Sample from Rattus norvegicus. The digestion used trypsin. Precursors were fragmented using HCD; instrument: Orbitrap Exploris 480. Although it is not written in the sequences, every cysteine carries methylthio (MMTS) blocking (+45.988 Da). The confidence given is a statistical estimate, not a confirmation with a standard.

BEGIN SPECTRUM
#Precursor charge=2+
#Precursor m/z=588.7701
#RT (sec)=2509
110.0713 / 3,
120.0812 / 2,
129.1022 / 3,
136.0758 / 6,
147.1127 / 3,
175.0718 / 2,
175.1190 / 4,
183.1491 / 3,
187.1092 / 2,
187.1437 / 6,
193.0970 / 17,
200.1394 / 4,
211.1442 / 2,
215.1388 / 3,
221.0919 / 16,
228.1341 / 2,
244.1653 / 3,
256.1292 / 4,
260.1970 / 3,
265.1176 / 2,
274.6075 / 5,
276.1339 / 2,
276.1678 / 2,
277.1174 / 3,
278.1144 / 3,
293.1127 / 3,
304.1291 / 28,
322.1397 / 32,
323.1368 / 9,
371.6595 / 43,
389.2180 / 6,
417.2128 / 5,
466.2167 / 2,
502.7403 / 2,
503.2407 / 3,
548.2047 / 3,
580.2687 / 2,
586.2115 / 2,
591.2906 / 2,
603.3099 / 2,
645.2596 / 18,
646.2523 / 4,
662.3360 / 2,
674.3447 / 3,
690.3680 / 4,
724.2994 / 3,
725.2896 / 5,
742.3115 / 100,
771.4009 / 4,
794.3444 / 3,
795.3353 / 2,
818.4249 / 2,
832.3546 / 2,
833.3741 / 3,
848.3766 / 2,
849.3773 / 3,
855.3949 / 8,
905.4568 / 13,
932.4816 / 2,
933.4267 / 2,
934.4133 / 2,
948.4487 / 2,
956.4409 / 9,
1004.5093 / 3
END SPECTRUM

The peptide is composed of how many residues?
Residues: 10.

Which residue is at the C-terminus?
Arginine, written R.

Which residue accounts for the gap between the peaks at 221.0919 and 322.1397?
The residue mass of threonine (T) is 101.0477, which matches the gap of 101.0478.

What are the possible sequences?
#1 GYTLPPHCSR - secure, 99%

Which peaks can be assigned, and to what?
| m/z | ion |
|---|---|
| 110.0713 | Imm-H |
| 136.0758 | Imm-Y |
| 175.1190 | y1 |
| 183.1491 | int(LP-28) |
| 187.1437 | int(TL-28) |
| 193.0970 | a2 |
| 211.1442 | int(LP) |
| 215.1388 | int(TL) |
| 221.0919 | b2 |
| 265.1176 | int(YT) |
| 304.1291 | b3-18 |
| 322.1397 | b3 |
| 323.1368 | y5^2 |
| 371.6595 | y6^2 |
| 417.2128 | b4-18 |
| 548.2047 | y4 |
| 645.2596 | y5 |
| 724.2994 | y6-18 |
| 725.2896 | y6-17 |
| 742.3115 | y6 |
| 855.3949 | y7 |
| 956.4409 | y8 |

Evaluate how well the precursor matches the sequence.
Error +3.5 ppm vs. calculated m/z 588.7681.